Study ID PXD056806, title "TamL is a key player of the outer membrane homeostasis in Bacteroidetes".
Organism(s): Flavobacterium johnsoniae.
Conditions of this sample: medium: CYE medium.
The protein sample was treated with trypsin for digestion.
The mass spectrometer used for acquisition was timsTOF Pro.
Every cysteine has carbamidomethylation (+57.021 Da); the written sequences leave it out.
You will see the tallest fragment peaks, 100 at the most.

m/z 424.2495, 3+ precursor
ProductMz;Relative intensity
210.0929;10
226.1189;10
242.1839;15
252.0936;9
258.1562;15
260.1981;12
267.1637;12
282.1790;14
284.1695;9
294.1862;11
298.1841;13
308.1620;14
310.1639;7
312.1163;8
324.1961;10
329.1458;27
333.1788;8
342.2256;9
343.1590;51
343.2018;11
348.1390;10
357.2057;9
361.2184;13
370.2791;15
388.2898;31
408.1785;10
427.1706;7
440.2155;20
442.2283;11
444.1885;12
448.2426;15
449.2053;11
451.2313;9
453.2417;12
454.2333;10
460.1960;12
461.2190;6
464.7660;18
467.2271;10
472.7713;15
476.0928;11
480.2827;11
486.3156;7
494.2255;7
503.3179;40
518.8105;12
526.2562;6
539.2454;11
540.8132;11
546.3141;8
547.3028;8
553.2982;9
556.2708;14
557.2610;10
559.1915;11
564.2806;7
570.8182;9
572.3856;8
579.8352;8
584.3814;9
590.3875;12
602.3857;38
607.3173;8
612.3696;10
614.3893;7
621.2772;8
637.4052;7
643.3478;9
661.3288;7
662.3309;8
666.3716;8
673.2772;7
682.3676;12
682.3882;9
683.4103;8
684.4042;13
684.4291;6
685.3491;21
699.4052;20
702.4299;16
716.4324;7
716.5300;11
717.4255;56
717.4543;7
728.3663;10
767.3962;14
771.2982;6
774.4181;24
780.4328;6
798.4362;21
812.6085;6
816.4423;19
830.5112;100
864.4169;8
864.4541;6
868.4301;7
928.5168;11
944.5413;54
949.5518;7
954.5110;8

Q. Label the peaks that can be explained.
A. y2 at 260.1981 | y3 at 388.2898 | y4 at 503.3179 | y5 at 602.3857 | y6 at 716.4324 | y8 at 944.5413 | y8++ at 472.7713 | b4 at 442.2283 | y2-H2O at 242.1839 | y3-H2O at 370.2791 | y5-H2O at 584.3814 | y6-NH3 at 699.4052 | y10-NH3++ at 570.8182

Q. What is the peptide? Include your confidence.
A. INVDLNVDKLK
P(correct): 99%

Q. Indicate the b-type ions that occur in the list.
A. b4.